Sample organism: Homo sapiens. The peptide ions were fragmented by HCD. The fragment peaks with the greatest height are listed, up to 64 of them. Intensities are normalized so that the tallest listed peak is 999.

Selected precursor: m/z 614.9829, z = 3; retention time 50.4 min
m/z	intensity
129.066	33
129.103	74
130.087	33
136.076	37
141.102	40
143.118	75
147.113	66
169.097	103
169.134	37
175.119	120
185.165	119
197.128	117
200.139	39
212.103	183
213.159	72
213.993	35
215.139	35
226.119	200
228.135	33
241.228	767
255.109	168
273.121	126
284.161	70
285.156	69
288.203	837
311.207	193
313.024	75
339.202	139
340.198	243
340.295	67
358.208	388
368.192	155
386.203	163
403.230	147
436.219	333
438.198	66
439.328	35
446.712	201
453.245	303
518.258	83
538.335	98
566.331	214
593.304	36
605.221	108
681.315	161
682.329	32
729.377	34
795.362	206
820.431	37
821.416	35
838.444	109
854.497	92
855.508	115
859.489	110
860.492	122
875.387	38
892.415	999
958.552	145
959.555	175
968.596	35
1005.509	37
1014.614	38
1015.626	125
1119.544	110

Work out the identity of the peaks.
129.066: b2
136.076: imm. Y
141.102: int PA-CO
169.097: int PA
175.119: y1
200.139: int IN-CO
212.103: int PN
226.119: int PAG
228.135: int IN
255.109: b4-H2O
273.121: b4
285.156: int GIN
288.203: y2
339.202: int GIPA
358.208: a5
368.192: b5-H2O
386.203: b5
403.230: y3
438.198: y7-NH3 2+
446.712: y7 2+
453.245: int PAGIN
518.258: y4
566.331: int PAGINI
593.304: b8-H2O
605.221: int PNYDD
681.315: y5
729.377: y13 2+
795.362: y6
820.431: b10-H2O
821.416: b10-NH3
838.444: b10
875.387: y7-NH3
892.415: y7
1005.509: y8
1119.544: y9

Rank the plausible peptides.
AGSGIPAGINIPNYDDLR
Estimated confidence: confident
Also possible: n/a

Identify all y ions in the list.
y1, y2, y3, y4, y5, y6, y7, y8, y9 and y13.

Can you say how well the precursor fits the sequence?
m/z (calc) = 614.9830; error = -0.2 ppm.

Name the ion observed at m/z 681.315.
m/z 681.315 is assigned as y5, that is, the last 5 residues (YDDLR), charge 1+.